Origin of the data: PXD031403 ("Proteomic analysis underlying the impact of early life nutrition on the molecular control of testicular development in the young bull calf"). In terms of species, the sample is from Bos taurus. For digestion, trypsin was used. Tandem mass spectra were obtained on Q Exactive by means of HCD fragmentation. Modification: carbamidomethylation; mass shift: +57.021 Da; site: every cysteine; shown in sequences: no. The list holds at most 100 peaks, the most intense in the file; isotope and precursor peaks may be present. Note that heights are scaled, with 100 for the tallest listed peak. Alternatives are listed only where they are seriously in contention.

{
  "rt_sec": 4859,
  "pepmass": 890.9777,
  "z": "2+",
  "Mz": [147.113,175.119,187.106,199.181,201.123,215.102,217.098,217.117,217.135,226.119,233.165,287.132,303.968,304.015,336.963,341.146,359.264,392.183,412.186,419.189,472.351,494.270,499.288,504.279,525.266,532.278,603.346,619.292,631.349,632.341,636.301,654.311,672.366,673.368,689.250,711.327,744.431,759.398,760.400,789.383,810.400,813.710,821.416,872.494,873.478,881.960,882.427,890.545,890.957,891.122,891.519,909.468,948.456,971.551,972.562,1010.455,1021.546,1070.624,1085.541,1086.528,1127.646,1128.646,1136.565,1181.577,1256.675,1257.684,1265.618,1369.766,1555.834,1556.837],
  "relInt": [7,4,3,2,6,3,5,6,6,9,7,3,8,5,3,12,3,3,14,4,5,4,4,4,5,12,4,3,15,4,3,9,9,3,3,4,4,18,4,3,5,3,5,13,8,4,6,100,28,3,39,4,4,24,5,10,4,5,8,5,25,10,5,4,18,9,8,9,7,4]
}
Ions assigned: 175.119 y1 +R | 672.366 y6 | 759.398 y7 +S | 872.494 y8 +L | 971.551 y9 +V | 1070.624 y10 +V | 1127.646 y11 +G | 1256.675 y12 +E | 1369.766 y13 +L | 1555.834 y15 +DA | 226.119 b2 +PQ | 341.146 b3 +D | 412.186 b4 +A | 525.266 b5 +L | 654.311 b6 +E | 711.327 b7 +G | 810.400 b8 +V | 909.468 b9 +V | 636.301 b6-H2O | 881.960 parent-H2O 2+ | 201.123 int(LS) | 673.368 y6 13C | 760.400 y7 13C | 972.562 y9 13C | 1128.646 y11 13C | 1257.684 y12 13C | 1556.837 y15 13C
Candidate: PQDALEGVVLSPSLEAR
Confidence: very high, 99%
Formula: C77H129N21O27 | Theoretical neutral mass: 1779.9367 Da | Mass error: +2.3 ppm | Explained intensity: 39% | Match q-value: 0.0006 | Residues whose order the peaks leave open: P1-Q2, P12-A16